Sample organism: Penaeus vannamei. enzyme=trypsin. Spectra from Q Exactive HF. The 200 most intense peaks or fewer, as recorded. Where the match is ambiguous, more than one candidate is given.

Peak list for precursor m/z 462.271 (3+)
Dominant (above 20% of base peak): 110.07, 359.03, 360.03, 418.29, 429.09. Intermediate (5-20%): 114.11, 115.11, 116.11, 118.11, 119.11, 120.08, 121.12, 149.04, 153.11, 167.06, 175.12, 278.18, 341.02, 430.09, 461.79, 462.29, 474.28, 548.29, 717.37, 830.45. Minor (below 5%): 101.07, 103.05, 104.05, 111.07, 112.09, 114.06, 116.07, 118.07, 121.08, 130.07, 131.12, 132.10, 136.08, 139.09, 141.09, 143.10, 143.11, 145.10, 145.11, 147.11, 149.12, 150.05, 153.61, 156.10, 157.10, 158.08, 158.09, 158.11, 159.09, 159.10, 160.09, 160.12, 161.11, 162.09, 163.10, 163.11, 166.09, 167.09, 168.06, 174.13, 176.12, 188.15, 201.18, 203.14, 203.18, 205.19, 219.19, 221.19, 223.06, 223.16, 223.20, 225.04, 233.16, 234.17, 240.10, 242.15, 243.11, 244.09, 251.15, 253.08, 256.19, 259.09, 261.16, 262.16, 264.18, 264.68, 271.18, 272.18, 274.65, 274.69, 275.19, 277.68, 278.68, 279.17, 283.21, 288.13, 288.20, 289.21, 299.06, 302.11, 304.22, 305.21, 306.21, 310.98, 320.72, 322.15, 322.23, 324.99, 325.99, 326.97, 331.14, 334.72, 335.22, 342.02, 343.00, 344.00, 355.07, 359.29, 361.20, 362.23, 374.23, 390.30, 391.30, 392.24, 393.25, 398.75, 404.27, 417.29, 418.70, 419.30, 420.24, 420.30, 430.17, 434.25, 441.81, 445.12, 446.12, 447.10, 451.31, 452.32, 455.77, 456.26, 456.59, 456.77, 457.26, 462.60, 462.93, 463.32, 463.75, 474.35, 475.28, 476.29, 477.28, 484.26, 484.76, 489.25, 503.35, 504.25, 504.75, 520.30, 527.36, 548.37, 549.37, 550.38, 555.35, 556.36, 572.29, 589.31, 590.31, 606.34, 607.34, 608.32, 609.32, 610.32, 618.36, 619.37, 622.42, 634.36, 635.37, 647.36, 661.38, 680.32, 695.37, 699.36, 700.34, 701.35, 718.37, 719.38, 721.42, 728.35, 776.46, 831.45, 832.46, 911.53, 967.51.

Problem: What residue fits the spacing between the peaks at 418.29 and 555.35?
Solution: Here the gap is 137.06, a match for histidine (H) with its residue mass of 137.06.

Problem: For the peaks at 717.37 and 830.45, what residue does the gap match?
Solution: Difference 113.08, in line with leucine or isoleucine (L/I) (residue mass 113.08).

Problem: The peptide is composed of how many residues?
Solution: It contains 8 residues.

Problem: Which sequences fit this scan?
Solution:
1. [iTRAQ8plex]-LHLQDWIR: 0.99

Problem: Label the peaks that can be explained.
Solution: 101.07 -> imm Q, 110.07 -> imm H, 111.07 -> imm H isotope, 112.09 -> imm R-NH3, 114.11 -> reporter, 115.11 -> reporter, 116.11 -> reporter, 118.11 -> reporter, 119.11 -> reporter, 121.12 -> reporter, 158.09 -> y1-NH3, 159.09 -> imm W, 175.12 -> y1, 176.12 -> y1 isotope, 271.18 -> y2-NH3, 278.18 -> b2++, 278.68 -> b2++ isotope, 288.20 -> y2, 334.72 -> b3++, 335.22 -> b3++ isotope, 390.30 -> a1, 391.30 -> a1 isotope, 398.75 -> b4++, 418.29 -> b1, 419.30 -> b1 isotope, 456.26 -> b5++, 457.26 -> y3-NH3, 474.28 -> y3, 475.28 -> y3 isotope, 476.29 -> y3 2nd isotope, 484.26 -> y7++, 484.76 -> y7++ isotope, 527.36 -> a2, 555.35 -> b2, 556.36 -> b2 isotope, 572.29 -> y4-NH3, 589.31 -> y4, 590.31 -> y4 isotope, 699.36 -> y5-H2O, 700.34 -> y5-NH3, 701.35 -> y5-NH3 isotope, 717.37 -> y5, 718.37 -> y5 isotope, 830.45 -> y6, 831.45 -> y6 isotope, 832.46 -> y6 2nd isotope, 911.53 -> b5, 967.51 -> y7

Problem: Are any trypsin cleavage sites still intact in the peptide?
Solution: No missed sites.

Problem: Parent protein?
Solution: Torsin-1B (C7M84_007943, A0A3R7P2I0), residues 157 to 164.

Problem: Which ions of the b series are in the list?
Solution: b1, b2, b3, b4 and b5.